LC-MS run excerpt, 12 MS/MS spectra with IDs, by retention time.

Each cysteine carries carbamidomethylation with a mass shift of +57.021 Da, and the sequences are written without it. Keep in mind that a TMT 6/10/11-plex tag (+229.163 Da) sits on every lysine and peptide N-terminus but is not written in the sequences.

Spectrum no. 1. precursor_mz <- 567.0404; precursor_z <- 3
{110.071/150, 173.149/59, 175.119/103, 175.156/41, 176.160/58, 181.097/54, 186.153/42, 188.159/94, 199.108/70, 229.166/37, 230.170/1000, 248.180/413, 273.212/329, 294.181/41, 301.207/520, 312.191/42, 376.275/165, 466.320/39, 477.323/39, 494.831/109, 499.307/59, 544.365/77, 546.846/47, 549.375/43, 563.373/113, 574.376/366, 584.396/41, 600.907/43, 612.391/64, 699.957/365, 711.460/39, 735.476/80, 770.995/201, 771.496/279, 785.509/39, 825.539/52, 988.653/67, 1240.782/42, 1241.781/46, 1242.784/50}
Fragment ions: 181.097 (int. PT-H2O) | 199.108 (int. PT) | 230.170 (intact tag) | 273.212 (a1) | 294.181 (int. PTI-H2O) | 301.207 (b1) | 312.191 (int. PTI) | 376.275 (y1) | 466.320 (y4++) | 477.323 (y2) | 494.831 (y5++) | 499.307 (b3) | 544.365 (y6++) | 563.373 (b7++) | 574.376 (y3) | 584.396 (a4) | 600.907 (y7++) | 612.391 (b4) | 699.957 (y9++) | 711.460 (b5) | 825.539 (int. PTIVGK) | 988.653 (y5)
What it could be:
  APTIVGKPTK [99%]
Modified residues: only the fixed ones; Molecular formula: C70[13C]12H142N15[15N]3O19; Residues the ladder does not order: P2-T3

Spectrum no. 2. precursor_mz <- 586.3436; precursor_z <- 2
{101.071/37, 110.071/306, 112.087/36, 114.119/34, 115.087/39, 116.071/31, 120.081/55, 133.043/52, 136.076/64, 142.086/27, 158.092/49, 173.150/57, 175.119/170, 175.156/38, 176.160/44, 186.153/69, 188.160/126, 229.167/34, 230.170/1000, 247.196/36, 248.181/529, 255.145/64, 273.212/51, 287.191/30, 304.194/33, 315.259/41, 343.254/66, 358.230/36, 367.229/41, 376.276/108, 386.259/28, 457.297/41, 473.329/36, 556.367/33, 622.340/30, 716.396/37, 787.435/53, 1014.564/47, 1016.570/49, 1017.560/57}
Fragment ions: 112.087 (R-NH3 immonium) | 133.043 (C(cam) immonium) | 158.092 (y1-NH3) | 175.119 (y1) | 230.170 (intact tag) | 255.145 (y2-NH3) | 287.191 (b1) | 386.259 (b2) | 457.297 (b3) | 556.367 (b4) | 716.396 (b5) | 787.435 (b6)
What it could be:
  GVAVCALPR [90%]
Modified residues: only the fixed ones; Molecular formula: C48[13C]4H91N14[15N]O13S; Residues the ladder does not order: L7-P8

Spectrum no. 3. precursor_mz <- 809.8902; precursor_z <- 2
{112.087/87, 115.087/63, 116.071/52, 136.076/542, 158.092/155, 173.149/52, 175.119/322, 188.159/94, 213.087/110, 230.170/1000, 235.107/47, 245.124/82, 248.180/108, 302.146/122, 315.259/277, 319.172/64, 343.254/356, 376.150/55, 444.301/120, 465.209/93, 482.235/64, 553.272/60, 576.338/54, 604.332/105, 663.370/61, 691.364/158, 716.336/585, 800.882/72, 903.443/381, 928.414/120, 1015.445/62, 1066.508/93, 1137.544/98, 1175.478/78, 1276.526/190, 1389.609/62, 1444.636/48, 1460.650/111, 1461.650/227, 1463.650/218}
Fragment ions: 112.087 (R-NH3 immonium) | 136.076 (Y immonium) | 158.092 (y1-NH3) | 175.119 (y1) | 213.087 (int. PD) | 230.170 (intact tag) | 235.107 (int. YA) | 245.124 (y2-NH3) | 302.146 (y3-NH3) | 315.259 (a1) | 319.172 (y3) | 343.254 (b1) | 376.150 (int. PDY) | 444.301 (b2) | 465.209 (y4-NH3) | 482.235 (y4) | 553.272 (y5) | 576.338 (a3) | 604.332 (b3) | 663.370 (a4) | 691.364 (b4) | 716.336 (y6) | 800.882 (precursor-H2O++) | 903.443 (b6) | 928.414 (y8) | 1015.445 (y9) | 1066.508 (b7) | 1137.544 (b8) | 1175.478 (y10) | 1276.526 (y11)
What it could be:
  LTCSPDYAYGSR [99%]
Modified residues: only the fixed ones; Molecular formula: C67[13C]4H108N17[15N]O23S; Residues the ladder does not order: P5-D6, G10-S11

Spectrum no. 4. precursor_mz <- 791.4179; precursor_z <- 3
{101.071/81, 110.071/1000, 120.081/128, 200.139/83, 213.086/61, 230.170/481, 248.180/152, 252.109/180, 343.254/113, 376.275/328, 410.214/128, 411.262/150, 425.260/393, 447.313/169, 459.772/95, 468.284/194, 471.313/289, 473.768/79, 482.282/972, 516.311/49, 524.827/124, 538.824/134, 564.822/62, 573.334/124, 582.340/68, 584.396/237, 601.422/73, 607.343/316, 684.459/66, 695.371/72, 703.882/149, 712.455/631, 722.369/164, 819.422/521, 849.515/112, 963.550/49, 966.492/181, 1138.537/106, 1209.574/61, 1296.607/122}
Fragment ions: 101.071 (Q immonium) | 110.071 (H immonium) | 120.081 (F immonium) | 213.086 (int. PD) | 230.170 (intact tag) | 252.109 (int. HN) | 343.254 (b1) | 376.275 (y1) | 410.214 (y5++) | 425.260 (b5++) | 447.313 (y2) | 471.313 (b2) | 473.768 (b6-NH3++) | 482.282 (b6++) | 538.824 (b7++) | 573.334 (b8-H2O++) | 582.340 (b8++) | 584.396 (b3) | 607.343 (y3) | 684.459 (a4) | 695.371 (b11-NH3++) | 703.882 (b11++) | 712.455 (b4) | 722.369 (y4) | 819.422 (y5) | 849.515 (b5) | 963.550 (b6) | 966.492 (y6) | 1138.537 (y8) | 1209.574 (y9) | 1296.607 (y10)
What it could be:
  IQLQHNISAGDFPDCAK [99%]
Modified residues: only the fixed ones; Molecular formula: C98[13C]8H168N26[15N]2O31S; Residues the ladder does not order: G10-D11

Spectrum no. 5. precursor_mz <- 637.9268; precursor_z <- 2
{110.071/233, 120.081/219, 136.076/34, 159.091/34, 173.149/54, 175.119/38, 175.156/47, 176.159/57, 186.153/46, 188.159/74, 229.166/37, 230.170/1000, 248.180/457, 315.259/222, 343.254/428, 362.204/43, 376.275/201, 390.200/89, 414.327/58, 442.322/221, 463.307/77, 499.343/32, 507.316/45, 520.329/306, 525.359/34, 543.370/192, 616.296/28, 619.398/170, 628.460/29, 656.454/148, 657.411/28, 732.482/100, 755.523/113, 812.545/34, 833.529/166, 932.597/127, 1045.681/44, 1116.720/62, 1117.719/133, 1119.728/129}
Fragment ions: 230.170 (intact tag) | 315.259 (a1) | 343.254 (b1) | 376.275 (y1) | 414.327 (a2) | 442.322 (b2) | 463.307 (y2) | 520.329 (y3) | 525.359 (b3-H2O) | 543.370 (b3) | 619.398 (y4) | 628.460 (a4) | 656.454 (b4) | 732.482 (y5) | 755.523 (b5) | 812.545 (b6) | 833.529 (y6) | 932.597 (y7)
What it could be:
  LVTLVGSK [99%]
Modified residues: only the fixed ones; Molecular formula: C53[13C]8H109N11[15N]2O15; Residues the ladder does not order: none

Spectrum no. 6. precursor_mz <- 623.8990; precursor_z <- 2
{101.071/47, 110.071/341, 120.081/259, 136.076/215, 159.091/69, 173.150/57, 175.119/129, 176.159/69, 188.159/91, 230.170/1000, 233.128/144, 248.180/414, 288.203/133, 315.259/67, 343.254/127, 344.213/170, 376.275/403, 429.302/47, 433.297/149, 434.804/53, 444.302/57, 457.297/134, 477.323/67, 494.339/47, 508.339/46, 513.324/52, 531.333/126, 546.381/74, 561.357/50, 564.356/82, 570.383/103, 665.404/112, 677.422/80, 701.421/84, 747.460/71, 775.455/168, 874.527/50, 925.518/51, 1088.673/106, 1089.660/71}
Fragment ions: 230.170 (intact tag) | 344.213 (b1) | 376.275 (y1) | 429.302 (a2) | 433.297 (y2) | 457.297 (b2) | 546.381 (y3) | 570.383 (b3) | 677.422 (y4) | 701.421 (b4)
What it could be:
  NLLMLGK [99%]
Modified residues: only the fixed ones; Molecular formula: C51[13C]8H105N11[15N]2O13S; Residues the ladder does not order: none

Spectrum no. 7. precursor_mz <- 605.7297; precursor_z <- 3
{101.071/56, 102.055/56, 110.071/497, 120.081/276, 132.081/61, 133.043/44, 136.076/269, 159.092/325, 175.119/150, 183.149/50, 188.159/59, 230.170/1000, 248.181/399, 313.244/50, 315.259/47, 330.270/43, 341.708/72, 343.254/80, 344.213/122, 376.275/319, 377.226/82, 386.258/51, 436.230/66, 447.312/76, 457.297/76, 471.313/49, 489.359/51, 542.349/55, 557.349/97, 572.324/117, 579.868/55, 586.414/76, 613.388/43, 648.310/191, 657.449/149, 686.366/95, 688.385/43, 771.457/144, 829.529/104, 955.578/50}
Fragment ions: 230.170 (intact tag) | 315.259 (a1) | 343.254 (b1) | 376.275 (y1) | 447.312 (y2) | 557.349 (b3) | 579.868 (b6++) | 657.449 (y4) | 688.385 (b4)
What it could be:
  LVDMIKPLAK [99%]
Modified residues: only the fixed ones; Molecular formula: C76[13C]12H154N15[15N]3O19S; Residues the ladder does not order: V2-D3, I5-K6, P7-L8

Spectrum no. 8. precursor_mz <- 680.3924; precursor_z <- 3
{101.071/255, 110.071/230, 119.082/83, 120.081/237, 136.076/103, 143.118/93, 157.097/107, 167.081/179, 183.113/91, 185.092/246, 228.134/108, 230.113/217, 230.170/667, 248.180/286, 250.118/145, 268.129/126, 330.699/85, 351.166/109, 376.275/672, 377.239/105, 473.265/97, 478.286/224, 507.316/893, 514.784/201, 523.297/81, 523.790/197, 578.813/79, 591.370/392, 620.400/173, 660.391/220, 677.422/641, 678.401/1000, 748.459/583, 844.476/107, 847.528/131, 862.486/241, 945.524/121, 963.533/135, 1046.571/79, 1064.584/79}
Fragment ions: 101.071 (Q immonium) | 120.081 (F immonium) | 157.097 (int. SP-CO) | 167.081 (int. SP-H2O) | 185.092 (int. SP) | 228.134 (int. QV) | 230.113 (int. TQ) | 230.170 (intact tag) | 330.699 (y4-NH3++) | 376.275 (y1) | 377.239 (b1) | 478.286 (b2) | 507.316 (y2) | 591.370 (b3) | 620.400 (y3) | 660.391 (b4-H2O) | 677.422 (y4) | 678.401 (b4) | 748.459 (y5) | 844.476 (b6-H2O) | 847.528 (y6) | 862.486 (b6) | 945.524 (b7-H2O) | 963.533 (b7) | 1046.571 (b8-H2O) | 1064.584 (b8)
What it could be:
  FTISPSTTQVAGIMK [99%]
Modified residues: only the fixed ones; Molecular formula: C86[13C]8H157N19[15N]2O26S; Residues the ladder does not order: P5-S6

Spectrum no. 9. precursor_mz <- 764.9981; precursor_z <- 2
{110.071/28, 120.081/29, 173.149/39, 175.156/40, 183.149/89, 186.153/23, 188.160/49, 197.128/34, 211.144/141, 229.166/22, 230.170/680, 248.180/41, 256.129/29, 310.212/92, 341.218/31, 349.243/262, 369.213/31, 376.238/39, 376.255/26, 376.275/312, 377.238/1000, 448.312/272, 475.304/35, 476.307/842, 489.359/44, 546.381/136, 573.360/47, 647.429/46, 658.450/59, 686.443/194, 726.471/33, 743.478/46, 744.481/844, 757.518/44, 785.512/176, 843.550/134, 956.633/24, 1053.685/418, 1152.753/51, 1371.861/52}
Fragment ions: 120.081 (F immonium) | 183.149 (int. PI-CO) | 197.128 (int. VP) | 211.144 (int. PI) | 230.170 (intact tag) | 256.129 (int. PTG) | 310.212 (int. VPI) | 349.243 (a1) | 369.213 (int. PTGI) | 376.275 (y1) | 377.238 (b1) | 448.312 (a2) | 476.307 (b2) | 489.359 (y2) | 546.381 (y3) | 573.360 (b3) | 647.429 (y4) | 658.450 (a4) | 686.443 (b4) | 726.471 (y5-H2O) | 744.481 (y5) | 757.518 (a5) | 785.512 (b5) | 843.550 (y6) | 956.633 (y7) | 1053.685 (y8) | 1152.753 (y9)
What it could be:
  FVPIVPTGIK [99%]
Modified residues: only the fixed ones; Molecular formula: C69[13C]8H127N13[15N]2O16; Residues the ladder does not order: none

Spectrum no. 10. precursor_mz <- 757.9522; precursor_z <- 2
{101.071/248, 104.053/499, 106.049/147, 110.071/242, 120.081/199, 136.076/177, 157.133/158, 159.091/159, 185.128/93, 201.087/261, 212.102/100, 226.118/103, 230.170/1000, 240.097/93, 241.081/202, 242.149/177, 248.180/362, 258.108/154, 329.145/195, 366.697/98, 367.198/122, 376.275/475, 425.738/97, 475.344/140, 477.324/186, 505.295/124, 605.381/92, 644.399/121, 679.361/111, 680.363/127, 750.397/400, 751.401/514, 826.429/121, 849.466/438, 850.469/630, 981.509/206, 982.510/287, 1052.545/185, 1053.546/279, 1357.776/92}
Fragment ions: 120.081 (F immonium) | 230.170 (intact tag) | 376.275 (y1) | 477.324 (y2) | 826.429 (b5)
What it could be:
  STFFNVLTK [90%]
Modified residues: only the fixed ones; Molecular formula: C66[13C]8H117N13[15N]2O18; Residues the ladder does not order: S1-N5, V6-L7

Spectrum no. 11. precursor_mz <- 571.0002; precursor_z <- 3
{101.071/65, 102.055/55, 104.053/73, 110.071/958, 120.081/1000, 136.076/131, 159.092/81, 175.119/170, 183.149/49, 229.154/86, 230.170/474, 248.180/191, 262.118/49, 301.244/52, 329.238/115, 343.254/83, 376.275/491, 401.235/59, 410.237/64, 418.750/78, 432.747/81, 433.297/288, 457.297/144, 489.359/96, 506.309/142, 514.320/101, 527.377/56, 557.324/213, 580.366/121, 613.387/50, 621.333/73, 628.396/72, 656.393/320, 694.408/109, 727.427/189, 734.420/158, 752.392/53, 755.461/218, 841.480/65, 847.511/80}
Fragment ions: 101.071 (Q immonium) | 110.071 (H immonium) | 120.081 (F immonium) | 175.119 (y1) | 230.170 (intact tag) | 301.244 (a1) | 329.238 (b1) | 432.747 (b6++) | 457.297 (b2) | 506.309 (y4) | 514.320 (b3) | 613.387 (b4) | 621.333 (y5) | 727.427 (b5) | 734.420 (y6) | 847.511 (y7)
What it could be:
  VQGVNHLLDAFLR [99%]
Modified residues: only the fixed ones; Molecular formula: C75[13C]4H128N21[15N]O20; Residues the ladder does not order: A10-L12

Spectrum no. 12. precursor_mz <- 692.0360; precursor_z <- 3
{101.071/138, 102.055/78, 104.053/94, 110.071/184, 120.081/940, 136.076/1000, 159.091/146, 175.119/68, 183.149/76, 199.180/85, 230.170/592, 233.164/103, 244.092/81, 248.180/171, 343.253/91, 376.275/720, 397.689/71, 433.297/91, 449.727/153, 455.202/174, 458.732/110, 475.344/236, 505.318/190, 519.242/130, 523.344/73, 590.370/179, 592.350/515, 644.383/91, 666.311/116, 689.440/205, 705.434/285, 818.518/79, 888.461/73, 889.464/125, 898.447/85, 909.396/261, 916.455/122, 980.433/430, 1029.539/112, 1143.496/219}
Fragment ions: 101.071 (Q immonium) | 102.055 (E immonium) | 120.081 (F immonium) | 136.076 (Y immonium) | 230.170 (intact tag) | 244.092 (int. QD) | 376.275 (y1) | 505.318 (y2) | 519.242 (b2) | 592.350 (y3) | 666.311 (b3) | 705.434 (y4) | 818.518 (y5) | 909.396 (b5) | 980.433 (b6) | 1143.496 (b7)
What it could be:
  CEFQDAYLLLSEK [99%]
Modified residues: only the fixed ones; Molecular formula: C88[13C]8H150N18[15N]2O28S; Residues the ladder does not order: C1-E2, Q4-D5

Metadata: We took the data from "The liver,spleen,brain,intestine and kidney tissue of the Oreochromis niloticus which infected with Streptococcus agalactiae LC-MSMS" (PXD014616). Material from Oreochromis niloticus niloticus was analysed. Digest: trypsin. Instrument = Q Exactive; fragmentation = HCD.